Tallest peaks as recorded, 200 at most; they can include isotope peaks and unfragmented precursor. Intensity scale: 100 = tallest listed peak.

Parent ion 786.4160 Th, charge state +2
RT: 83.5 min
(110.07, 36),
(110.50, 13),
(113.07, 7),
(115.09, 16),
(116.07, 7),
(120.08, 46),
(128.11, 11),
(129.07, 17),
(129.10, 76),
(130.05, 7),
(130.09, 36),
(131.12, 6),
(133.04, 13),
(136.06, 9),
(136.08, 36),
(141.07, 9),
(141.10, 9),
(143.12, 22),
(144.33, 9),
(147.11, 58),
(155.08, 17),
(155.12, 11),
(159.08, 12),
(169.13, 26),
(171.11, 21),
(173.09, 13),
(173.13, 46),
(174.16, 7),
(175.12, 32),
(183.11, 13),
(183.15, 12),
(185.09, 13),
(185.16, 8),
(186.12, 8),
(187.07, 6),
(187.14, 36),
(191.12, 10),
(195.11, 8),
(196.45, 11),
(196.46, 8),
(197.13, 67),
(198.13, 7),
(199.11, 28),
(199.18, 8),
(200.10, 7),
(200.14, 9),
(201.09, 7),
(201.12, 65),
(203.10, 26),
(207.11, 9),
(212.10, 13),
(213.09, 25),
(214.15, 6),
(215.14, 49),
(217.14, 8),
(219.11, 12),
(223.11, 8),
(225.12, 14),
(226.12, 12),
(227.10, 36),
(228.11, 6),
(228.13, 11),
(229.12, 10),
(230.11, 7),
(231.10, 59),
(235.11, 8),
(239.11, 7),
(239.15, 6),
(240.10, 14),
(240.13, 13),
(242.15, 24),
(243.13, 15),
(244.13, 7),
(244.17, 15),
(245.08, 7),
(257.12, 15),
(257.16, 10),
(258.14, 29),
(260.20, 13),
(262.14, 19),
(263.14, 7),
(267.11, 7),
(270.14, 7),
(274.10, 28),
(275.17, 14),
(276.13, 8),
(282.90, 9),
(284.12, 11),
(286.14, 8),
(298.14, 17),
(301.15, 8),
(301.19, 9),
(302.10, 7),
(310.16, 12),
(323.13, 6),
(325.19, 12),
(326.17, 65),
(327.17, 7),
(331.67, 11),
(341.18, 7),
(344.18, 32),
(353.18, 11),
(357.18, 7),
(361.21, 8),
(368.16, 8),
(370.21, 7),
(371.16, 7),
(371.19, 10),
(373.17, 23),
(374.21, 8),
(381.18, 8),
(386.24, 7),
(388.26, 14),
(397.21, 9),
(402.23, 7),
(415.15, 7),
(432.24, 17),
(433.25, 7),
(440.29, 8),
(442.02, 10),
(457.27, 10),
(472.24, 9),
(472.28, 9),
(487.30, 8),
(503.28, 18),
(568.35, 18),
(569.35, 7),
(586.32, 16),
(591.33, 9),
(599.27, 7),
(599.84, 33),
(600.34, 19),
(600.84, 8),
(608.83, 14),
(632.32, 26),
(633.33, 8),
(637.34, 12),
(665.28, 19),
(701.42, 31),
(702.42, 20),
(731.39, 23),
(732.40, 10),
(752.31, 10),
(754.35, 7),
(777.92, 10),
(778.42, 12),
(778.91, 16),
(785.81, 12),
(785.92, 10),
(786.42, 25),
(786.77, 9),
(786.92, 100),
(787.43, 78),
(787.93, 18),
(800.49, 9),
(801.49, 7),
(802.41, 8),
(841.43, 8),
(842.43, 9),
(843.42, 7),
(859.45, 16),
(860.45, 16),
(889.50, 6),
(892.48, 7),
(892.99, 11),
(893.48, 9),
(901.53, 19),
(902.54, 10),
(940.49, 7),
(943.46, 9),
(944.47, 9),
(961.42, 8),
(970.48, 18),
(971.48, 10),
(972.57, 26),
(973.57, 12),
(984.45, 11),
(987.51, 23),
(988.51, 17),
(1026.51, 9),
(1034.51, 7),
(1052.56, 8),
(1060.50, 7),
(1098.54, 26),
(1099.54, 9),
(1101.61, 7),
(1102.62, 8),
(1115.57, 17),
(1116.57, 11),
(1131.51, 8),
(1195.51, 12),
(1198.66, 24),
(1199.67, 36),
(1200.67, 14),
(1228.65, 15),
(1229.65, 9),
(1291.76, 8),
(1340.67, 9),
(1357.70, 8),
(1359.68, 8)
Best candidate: ITELQQQVEDLQK
Certainty: almost certain
Elemental formula: C67H114N18O25; Calculated mass: 1570.8203 Da; Matched intensity: 28%; Protein: Hook microtubule-tethering protein 1 (HOOK1, A0A671VY13); Species: Sparus aurata; Precursor neutral mass: 1570.817 Da; Residues whose order the peaks leave open: I1-T2
Identified fragments: 147.11 is y1 | 275.17 is y2 | 388.26 is y3 | 503.28 is y4 | 632.32 is y5 | 731.39 is y6 | 859.45 is y7 | 987.51 is y8 | 1115.57 is y9 | 1228.65 is y10 | 1357.70 is y11 | 215.14 is b2 | 344.18 is b3 | 457.27 is b4 | 841.43 is b7 | 129.10 is y1-H2O | 130.09 is y1-NH3 | 257.16 is y2-H2O | 258.14 is y2-NH3 | 842.43 is y7-NH3 | 970.48 is y8-NH3 | 1098.54 is y9-NH3 | 1340.67 is y11-NH3 | 197.13 is b2-H2O | 326.17 is b3-H2O | 187.14 is a2 | 786.42 is parent²⁺ | 353.18 is int(ELQ-H2O) | 357.18 is int(QVE) | 370.21 is int(LQQ) | 371.19 is int(ELQ) | 472.24 is int(TELQ) | 198.13 is b2-H2O M+1 | 327.17 is b3-H2O M+1 | 633.33 is y5 M+1 | 732.40 is y6 M+1 | 843.42 is y7-NH3 M+1 | 860.45 is y7 M+1 | 988.51 is y8 M+1 | 1099.54 is y9-NH3 M+1 | 1116.57 is y9 M+1 | 1229.65 is y10 M+1

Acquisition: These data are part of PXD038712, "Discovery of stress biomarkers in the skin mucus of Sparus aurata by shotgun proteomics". Biological source: Sparus aurata. Sample details: material: skin mucus; treatment: hypoxia. Digestion was done with trypsin. Note that the instrument was Q Exactive.